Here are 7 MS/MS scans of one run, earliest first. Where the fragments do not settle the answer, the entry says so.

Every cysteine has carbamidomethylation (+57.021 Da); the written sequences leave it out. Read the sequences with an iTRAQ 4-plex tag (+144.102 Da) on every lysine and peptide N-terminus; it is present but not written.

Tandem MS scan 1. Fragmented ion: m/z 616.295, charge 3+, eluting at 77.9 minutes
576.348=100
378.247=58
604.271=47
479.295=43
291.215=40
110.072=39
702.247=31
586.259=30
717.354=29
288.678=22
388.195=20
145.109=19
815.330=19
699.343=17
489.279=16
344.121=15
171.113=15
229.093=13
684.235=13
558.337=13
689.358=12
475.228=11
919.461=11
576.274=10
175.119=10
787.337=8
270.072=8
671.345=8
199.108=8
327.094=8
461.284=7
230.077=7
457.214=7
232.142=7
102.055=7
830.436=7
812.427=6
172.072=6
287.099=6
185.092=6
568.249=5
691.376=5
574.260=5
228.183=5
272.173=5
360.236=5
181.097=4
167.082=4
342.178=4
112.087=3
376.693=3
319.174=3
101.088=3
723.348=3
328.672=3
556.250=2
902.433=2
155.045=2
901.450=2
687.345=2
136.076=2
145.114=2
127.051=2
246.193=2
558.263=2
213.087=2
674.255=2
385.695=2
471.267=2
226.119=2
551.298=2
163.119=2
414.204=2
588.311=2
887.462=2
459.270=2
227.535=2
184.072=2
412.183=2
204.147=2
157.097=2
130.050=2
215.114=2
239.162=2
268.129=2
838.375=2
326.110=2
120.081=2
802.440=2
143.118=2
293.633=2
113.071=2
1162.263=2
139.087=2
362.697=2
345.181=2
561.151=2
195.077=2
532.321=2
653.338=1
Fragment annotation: 291.22 is y1 +K, 378.25 is y2 +S, 479.30 is y3 +T, 576.35 is y4 +P, 288.68 is y4²⁺, 691.38 is y5 +D, 919.46 is y8 +GGN, 232.14 is b1 +S, 319.17 is b2 +S, 702.25 is b5 +S[+79.9663]SE, 815.33 is b6 +I, 360.24 is y2-H2O, 461.28 is y3-H2O, 558.34 is y4-H2O, 901.45 is y8-H2O, 902.43 is y8-NH3, 388.20 is b3-H3PO4, 475.23 is b4-H3PO4, 604.27 is b5-H3PO4, 684.24 is b5-H2O, 717.35 is b6-H3PO4, 830.44 is b7-H3PO4, 887.46 is b8-H3PO4, 204.15 is a1, 674.26 is a5, 787.34 is a6, 143.12 is int LG-CO, 171.11 is int LG, 172.07 is int GN, 181.10 is int PT-H2O, 185.09 is int DP-CO, 199.11 is int PT, 213.09 is int DP, 229.09 is int GGN, 230.08 is int ND, 287.10 is int GND, 342.18 is int LGGN, 344.12 is int GGND, 102.06 is E immonium, 145.11 is cleaved tag
Leading candidate: SSS[+79.9663]SEILGGNDPTSK (90%); or SSSS[+79.9663]EILGGNDPTSK (5%)
Backbone bonds with an ion: 10 of 14; Measured neutral mass: 1845.863 Da; Order not shown by the fragments: S3-E5, G8-N10

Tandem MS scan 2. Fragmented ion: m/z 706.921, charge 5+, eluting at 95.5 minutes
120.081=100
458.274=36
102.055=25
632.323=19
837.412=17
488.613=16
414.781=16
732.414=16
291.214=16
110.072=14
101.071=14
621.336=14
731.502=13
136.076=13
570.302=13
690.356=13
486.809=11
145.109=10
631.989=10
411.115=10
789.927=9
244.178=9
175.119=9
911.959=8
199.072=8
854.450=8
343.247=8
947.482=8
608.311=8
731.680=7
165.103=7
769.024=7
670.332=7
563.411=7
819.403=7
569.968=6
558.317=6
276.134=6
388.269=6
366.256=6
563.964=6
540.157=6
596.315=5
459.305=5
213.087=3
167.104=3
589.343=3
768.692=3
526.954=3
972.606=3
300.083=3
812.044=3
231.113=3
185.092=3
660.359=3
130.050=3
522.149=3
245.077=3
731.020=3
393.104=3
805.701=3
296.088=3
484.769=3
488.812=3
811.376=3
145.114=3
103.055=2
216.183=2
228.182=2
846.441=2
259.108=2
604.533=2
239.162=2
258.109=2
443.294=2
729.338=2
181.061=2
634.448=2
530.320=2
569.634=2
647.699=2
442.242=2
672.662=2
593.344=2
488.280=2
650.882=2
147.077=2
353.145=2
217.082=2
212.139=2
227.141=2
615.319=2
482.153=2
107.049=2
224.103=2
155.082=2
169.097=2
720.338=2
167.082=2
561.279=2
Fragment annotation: 291.21 is y1 +K, 563.41 is y2 +K, 634.45 is y3 +A, 731.50 is y4 +P, 366.26 is y4²⁺, 414.78 is y5²⁺ +P, 443.29 is y6²⁺ +G, 972.61 is y7 +S, 486.81 is y7²⁺, 650.88 is y10²⁺ +GRD, 732.41 is y11²⁺ +Y, 488.61 is y11³⁺, 789.93 is y12²⁺ +D, 526.95 is y12³⁺, 854.45 is y13²⁺ +E, 569.97 is y13³⁺, 911.96 is y14²⁺ +D, 608.31 is y14³⁺, 947.48 is y15²⁺ +A, 631.99 is y15³⁺, 670.33 is y16³⁺ +D, 244.18 is b1 +V, 343.25 is b2 +V, 458.27 is b3 +D, 621.34 is b4 +Y, 690.36 is b5-H3PO4, 216.18 is a1, 593.34 is a4, 155.08 is int GP, 169.10 is int PA, 199.07 is int ES-H2O, 217.08 is int ES, 245.08 is int DE, 258.11 is int QE, 276.13 is int QF, 101.07 is Q immonium, 102.06 is E immonium, 120.08 is F immonium, 136.08 is Y immonium, 145.11 is cleaved tag, 570.30 is y13³⁺ 13C, 632.32 is y15³⁺ 13C
Leading candidate: VVDYS[+79.9663]QFQESDDADEDYGRDSGPPAKK (55%); or VVDYSQFQES[+79.9663]DDADEDYGRDSGPPAKK (35%)
Measured neutral mass: 3529.569 Da

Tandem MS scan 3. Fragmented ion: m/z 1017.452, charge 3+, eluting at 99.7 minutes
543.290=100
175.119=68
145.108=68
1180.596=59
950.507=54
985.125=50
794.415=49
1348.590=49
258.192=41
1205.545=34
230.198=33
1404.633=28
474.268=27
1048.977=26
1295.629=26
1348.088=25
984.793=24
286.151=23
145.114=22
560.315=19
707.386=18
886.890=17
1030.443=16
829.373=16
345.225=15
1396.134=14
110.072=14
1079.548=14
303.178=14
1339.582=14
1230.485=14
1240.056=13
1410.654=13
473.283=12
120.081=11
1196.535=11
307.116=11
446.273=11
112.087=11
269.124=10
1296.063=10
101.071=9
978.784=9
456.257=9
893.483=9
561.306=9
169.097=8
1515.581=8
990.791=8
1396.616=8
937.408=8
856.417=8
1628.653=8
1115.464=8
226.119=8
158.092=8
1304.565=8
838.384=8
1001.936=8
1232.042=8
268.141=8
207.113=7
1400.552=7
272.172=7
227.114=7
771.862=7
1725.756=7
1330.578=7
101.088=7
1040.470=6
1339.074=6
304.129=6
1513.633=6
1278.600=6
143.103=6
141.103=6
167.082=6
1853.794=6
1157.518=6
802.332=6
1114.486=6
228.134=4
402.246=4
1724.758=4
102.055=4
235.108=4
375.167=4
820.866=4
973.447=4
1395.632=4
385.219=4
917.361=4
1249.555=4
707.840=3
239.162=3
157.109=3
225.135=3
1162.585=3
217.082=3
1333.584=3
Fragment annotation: 175.12 is y1 +R, 303.18 is y2 +Q, 402.25 is y3 +V, 473.28 is y4 +A, 560.32 is y5 +S, 707.39 is y6 +F, 794.42 is y7 +S, 893.48 is y8 +V, 950.51 is y9 +G, 1079.55 is y10 +E, 1180.60 is y11 +T, 1295.63 is y12 +D, 1410.65 is y13 +D, 1724.76 is y16 +GQE, 1048.98 is y19²⁺ +SRE, 1205.55 is y22²⁺ +PSE, 258.19 is b1 +L, 345.23 is b2 +S, 474.27 is b3 +E, 157.11 is y1-H2O, 158.09 is y1-NH3, 286.15 is y2-NH3, 385.22 is y3-NH3, 1162.59 is y11-H2O, 1278.60 is y12-NH3, 1040.47 is y19-NH3²⁺, 1196.54 is y22-H2O²⁺, 1240.06 is y23-H3PO4²⁺, 1304.57 is y24-H3PO4²⁺, 1348.09 is y25-H3PO4²⁺, 456.26 is b3-H2O, 543.29 is b4-H3PO4, 856.42 is b7-H3PO4, 771.86 is b13-H3PO4²⁺, 829.37 is b14-H3PO4²⁺, 886.89 is b15-H3PO4²⁺, 937.41 is b16-H3PO4²⁺, 1001.94 is b17-H3PO4²⁺, 1030.44 is b18-H3PO4²⁺, 230.20 is a1, 446.27 is a3, 984.79 is precursor-H3PO4³⁺, 207.11 is int SF-CO, 217.08 is int SE, 228.13 is int VQ, 235.11 is int SF, 101.07 is Q immonium, 102.06 is E immonium, 112.09 is R-NH3 immonium, 120.08 is F immonium, 145.11 is cleaved tag, 985.13 is precursor-H3PO4³⁺ 13C, 1348.59 is y25-H3PO4²⁺ 13C, 1725.76 is y16 13C
Leading candidate: LSES[+79.9663]PSESREGQEDDTEGVSFSAVQR (75%); or LSESPS[+79.9663]ESREGQEDDTEGVSFSAVQR (25%)
Measured neutral mass: 3049.334 Da

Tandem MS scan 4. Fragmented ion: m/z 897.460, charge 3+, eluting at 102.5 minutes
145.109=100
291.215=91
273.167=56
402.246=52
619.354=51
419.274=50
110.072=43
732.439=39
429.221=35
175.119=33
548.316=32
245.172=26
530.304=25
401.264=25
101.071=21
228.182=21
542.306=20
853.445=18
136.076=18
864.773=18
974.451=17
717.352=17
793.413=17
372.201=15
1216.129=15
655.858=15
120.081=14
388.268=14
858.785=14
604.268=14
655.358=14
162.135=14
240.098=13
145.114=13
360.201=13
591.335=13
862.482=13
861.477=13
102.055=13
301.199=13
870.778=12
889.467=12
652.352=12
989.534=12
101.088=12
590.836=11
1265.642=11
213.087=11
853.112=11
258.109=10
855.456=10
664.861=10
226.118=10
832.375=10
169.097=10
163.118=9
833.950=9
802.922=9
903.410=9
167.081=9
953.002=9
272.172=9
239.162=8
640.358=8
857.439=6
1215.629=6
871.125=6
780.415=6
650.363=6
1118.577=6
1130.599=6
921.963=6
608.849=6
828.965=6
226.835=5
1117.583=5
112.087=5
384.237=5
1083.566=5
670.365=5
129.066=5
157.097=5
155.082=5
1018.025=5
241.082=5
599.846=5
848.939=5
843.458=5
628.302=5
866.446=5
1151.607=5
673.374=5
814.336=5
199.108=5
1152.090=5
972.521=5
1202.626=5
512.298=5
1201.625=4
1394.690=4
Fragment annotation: 291.22 is y1 +K, 419.27 is y2 +Q, 548.32 is y3 +E, 619.35 is y4 +A, 732.44 is y5 +L, 861.48 is y6 +E, 989.53 is y7 +Q, 1118.58 is y8 +E, 1265.64 is y9 +F, 1394.69 is y10 +E, 833.95 is y11²⁺ +K, 273.17 is b1 +Q, 360.20 is b2 +S, 401.26 is y2-H2O, 402.25 is y2-NH3, 530.30 is y3-H2O, 843.46 is y6-H2O, 972.52 is y7-NH3, 889.47 is y12-NH3²⁺, 953.00 is y13-H2O²⁺, 429.22 is b3-H3PO4, 542.31 is b4-H3PO4, 670.37 is b5-H3PO4, 599.85 is b8-H3PO4²⁺, 866.45 is b12-H3PO4²⁺, 245.17 is a1, 240.10 is int EQ-H2O, 258.11 is int EQ, 101.07 is Q immonium, 102.06 is E immonium, 120.08 is F immonium, 145.11 is cleaved tag, 862.48 is y6 13C
Leading candidate: QSS[+79.9663]LQQQKEFEQELAEQK (90%)
Backbone bonds with an ion: 13 of 17; Measured neutral mass: 2689.358 Da; Order not shown by the fragments: S3-Q7

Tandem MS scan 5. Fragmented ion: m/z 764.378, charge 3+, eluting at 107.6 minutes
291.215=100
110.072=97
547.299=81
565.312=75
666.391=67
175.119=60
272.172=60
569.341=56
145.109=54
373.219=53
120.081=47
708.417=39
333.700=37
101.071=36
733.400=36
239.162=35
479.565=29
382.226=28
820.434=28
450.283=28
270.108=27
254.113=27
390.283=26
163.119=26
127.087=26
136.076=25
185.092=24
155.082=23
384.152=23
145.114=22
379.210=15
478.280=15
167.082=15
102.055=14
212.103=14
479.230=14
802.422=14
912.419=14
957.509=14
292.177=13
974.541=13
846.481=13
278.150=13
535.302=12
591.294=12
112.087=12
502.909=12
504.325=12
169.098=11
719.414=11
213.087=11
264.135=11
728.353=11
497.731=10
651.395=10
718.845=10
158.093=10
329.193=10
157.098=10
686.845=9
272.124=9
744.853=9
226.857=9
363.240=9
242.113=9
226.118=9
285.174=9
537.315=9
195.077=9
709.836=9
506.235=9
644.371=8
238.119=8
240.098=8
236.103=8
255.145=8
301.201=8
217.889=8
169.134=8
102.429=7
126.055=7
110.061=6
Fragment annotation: 175.12 is y1 +R, 272.17 is y2 +P, 373.22 is y3 +T, 569.34 is y5 +PV, 285.17 is y5²⁺, 666.39 is y6 +P, 333.70 is y6²⁺, 382.23 is y7²⁺ +P, 292.18 is b1 +F, 379.21 is b2 +S, 478.28 is b3 +V, 565.31 is b4 +S, 733.40 is b6 +PA, 820.43 is b7 +S, 158.09 is y1-NH3, 255.15 is y2-NH3, 846.48 is y8-H3PO4, 974.54 is y9-H3PO4, 547.30 is b4-H2O, 802.42 is b7-H2O, 450.28 is a3, 537.32 is a4, 157.10 is int SP-CO, 167.08 is int SP-H2O, 169.10 is int PA, 185.09 is int SP, 254.11 is int SPS-H2O, 272.12 is int SPS, 101.07 is Q immonium, 112.09 is R-NH3 immonium, 120.08 is F immonium, 145.11 is cleaved tag
Leading candidate: FSVSPASPSSQQT[+79.9663]PPPVTPR (90%)
Backbone bonds with an ion: 12 of 19; Measured neutral mass: 2290.112 Da; Order not shown by the fragments: P5-A6, P8-T13, P16-V17

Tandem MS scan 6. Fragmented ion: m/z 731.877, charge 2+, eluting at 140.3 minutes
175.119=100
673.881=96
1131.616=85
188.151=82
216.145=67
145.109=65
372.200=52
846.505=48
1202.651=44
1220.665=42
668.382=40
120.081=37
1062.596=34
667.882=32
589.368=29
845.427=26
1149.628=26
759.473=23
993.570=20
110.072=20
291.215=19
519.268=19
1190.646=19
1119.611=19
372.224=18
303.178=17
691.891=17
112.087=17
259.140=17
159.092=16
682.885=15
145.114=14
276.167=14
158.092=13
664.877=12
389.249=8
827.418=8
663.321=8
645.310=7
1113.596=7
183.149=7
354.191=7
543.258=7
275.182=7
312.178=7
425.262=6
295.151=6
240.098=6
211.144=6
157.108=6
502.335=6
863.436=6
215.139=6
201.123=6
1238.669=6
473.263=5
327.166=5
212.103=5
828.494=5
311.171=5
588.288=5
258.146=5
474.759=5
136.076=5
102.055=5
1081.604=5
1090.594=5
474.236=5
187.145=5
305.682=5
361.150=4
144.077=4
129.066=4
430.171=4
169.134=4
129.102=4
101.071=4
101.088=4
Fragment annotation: 175.12 is y1 +R, 276.17 is y2 +T, 389.25 is y3 +L, 502.34 is y4 +I, 589.37 is y5 +S, 759.47 is y7 +GI, 846.51 is y8 +S, 993.57 is y9 +F, 216.15 is b1 +A, 303.18 is b2 +S, 157.11 is y1-H2O, 158.09 is y1-NH3, 259.14 is y2-NH3, 372.22 is y3-NH3, 828.49 is y8-H2O, 1062.60 is y10-H3PO4, 1149.63 is y11-H3PO4, 372.20 is b3-H3PO4, 519.27 is b4-H3PO4, 663.32 is b6-H3PO4, 863.44 is b8-H3PO4, 1190.65 is b11-H3PO4, 188.15 is a1, 275.18 is a2, 682.89 is precursor-H3PO4²⁺, 187.15 is int LT-CO, 201.12 is int IS, 215.14 is int LT, 258.15 is int SGI, 112.09 is R-NH3 immonium, 120.08 is F immonium, 145.11 is cleaved tag
Leading candidate: ASS[+79.9663]FSGISILTR (99%)
Backbone bonds with an ion: 10 of 11; Measured neutral mass: 1461.739 Da; Order not shown by the fragments: G6-I7

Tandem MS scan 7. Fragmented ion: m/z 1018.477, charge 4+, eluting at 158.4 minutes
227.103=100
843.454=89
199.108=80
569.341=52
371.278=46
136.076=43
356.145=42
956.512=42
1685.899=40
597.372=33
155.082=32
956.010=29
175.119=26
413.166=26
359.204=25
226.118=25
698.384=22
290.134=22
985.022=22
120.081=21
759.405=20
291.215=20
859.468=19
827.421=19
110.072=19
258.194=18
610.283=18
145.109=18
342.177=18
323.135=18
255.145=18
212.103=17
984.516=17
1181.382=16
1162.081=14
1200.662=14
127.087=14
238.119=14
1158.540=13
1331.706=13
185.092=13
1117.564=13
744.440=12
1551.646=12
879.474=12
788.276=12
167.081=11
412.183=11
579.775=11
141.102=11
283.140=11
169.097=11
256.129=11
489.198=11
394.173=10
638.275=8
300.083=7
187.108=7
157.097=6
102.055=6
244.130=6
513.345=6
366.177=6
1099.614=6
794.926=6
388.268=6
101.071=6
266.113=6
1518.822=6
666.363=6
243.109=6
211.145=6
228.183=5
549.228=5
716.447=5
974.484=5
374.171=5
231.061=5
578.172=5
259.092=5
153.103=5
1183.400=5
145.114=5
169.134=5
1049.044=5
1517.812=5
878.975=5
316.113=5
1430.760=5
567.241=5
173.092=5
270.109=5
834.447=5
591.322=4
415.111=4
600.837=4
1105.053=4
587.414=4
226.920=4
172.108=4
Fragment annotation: 175.12 is y1 +R, 359.20 is y3 +PS, 569.34 is y5 +PL, 698.38 is y6 +E, 827.42 is y7 +E, 1099.61 is y8 +K, 1200.66 is y9 +T, 600.84 is y9²⁺, 1331.71 is y10 +M, 666.36 is y10²⁺, 1430.76 is y11 +V, 1517.81 is y12 +S, 759.41 is y12²⁺, 794.93 is y13²⁺ +A, 1685.90 is y14 +P, 843.45 is y14²⁺, 878.98 is y15²⁺ +A, 956.01 is y17²⁺ +PG, 984.52 is y18²⁺ +G, 1049.04 is y19²⁺ +E, 1162.08 is y21²⁺ +PE, 258.19 is b1 +L, 371.28 is b2 +L, 597.37 is b4 +PE, 744.44 is b5 +F, 859.47 is b6 +D, 974.48 is b7 +D, 342.18 is y3-NH3, 834.45 is y14-H2O²⁺, 1105.05 is y20-NH3²⁺, 1158.54 is b9-H3PO4, 1551.65 is b12-H3PO4, 716.45 is a5, 127.09 is int GP-CO, 141.10 is int AP-CO, 155.08 is int GP, 157.10 is int PS-CO, 167.08 is int PS-H2O, 169.10 is int AP, 185.09 is int PS, 187.11 is int SV, 199.11 is int PE-CO, 211.15 is int LP, 212.10 is int GPG, 226.12 is int PGA, 227.10 is int PE, 231.06 is int DD, 238.12 is int PAS-H2O, 256.13 is int PAS, 259.09 is int EE, 283.14 is int GPGA, 316.11 is int EEG, 356.15 is int PEE, 374.17 is int PEF, 413.17 is int PEEG, 489.20 is int PEFD, 567.24 is int PEEGPG, 102.06 is E immonium, 120.08 is F immonium, 136.08 is Y immonium, 145.11 is cleaved tag, 956.51 is y17²⁺ 13C, 985.02 is y18²⁺ 13C, 1518.82 is y12 13C
Leading candidate: LLPEFDDS[+79.9663]DYDDVPEEGPGAPASVMTKEEPLPSR (98%)
Backbone bonds with an ion: 23 of 33; Measured neutral mass: 4069.879 Da; Order not shown by the fragments: P3-E4, S8-V13, P14-E15, P18-G19, P30-L31, P32-S33

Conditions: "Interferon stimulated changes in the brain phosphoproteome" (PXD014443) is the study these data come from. This one is from Mus musculus. Urea/thiourea lysis, reduction/alkylation, trypsin digestion, 4-plex iTRAQ labelling, phosphopeptide enrichment into single, multi and non-phosphorylated pools, offline HILIC fractionation (10 fractions), DDA on Q Exactive Plus. Sample conditions: material: primary astrocytes; extract: singly phosphorylated peptides; fraction: 2. Digestion: trypsin.